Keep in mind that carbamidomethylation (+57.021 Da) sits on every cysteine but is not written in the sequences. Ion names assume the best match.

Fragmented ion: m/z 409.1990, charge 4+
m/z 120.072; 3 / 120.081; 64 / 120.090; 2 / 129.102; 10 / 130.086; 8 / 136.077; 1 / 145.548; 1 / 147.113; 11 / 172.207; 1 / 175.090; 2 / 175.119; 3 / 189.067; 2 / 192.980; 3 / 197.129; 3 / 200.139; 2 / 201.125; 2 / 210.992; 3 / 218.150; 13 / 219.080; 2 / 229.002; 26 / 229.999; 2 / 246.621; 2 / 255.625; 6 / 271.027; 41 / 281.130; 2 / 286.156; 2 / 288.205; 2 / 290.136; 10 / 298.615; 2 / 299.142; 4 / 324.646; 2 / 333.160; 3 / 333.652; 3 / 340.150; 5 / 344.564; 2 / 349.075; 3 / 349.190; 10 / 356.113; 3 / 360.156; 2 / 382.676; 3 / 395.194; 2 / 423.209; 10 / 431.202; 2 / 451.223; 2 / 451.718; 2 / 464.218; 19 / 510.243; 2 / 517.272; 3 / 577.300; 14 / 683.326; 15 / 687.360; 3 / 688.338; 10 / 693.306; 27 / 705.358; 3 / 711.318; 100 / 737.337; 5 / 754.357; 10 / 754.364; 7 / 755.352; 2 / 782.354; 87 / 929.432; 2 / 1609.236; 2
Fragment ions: 120.081 -> F immonium; 129.102 -> y1-H2O; 130.086 -> y1-NH3; 147.113 -> y1; 200.139 -> y2-H2O; 201.125 -> y2-NH3; 218.150 -> y2; 246.621 -> b4-H2O²⁺; 255.625 -> b4²⁺; 286.156 -> b2; 290.136 -> b5-H2O²⁺; 299.142 -> b5²⁺; 349.190 -> y3; 382.676 -> b7-H2O²⁺; 423.209 -> b3; 464.218 -> y4; 510.243 -> b4; 577.300 -> y5; 683.326 -> a6; 688.338 -> y6-NH3; 693.306 -> b6-H2O; 705.358 -> y6; 711.318 -> b6; 754.357 -> a7; 782.354 -> b7; 929.432 -> b8
Assignment: REHSSNAFQLDMAK, probability 0.99
Modified residues: none | Molecular formula: C68H108N22O23S | Calculated mass: 1632.7678 Da | Precursor mass error: -0.6 ppm | From protein: Dysbindin domain-containing protein 1 (LOC113494257, A0A7E5VJ46) | Location: 201-214 | Observed mass: 1632.767 Da | Order not shown by the fragments: R1-E2

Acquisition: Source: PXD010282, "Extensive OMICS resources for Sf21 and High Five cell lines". Species in the dataset: Spodoptera frugiperda and Trichoplusia ni. Sample conditions: strain: High Five; material: cells; extract: tryptic peptides, high pH reversed-phase prefractionated; method: MaxQuant Andromeda peak list, HCD FTMS. Cleaved with trypsin. Fragment peaks have been charge-reduced to 1+ wherever their charge could be determined.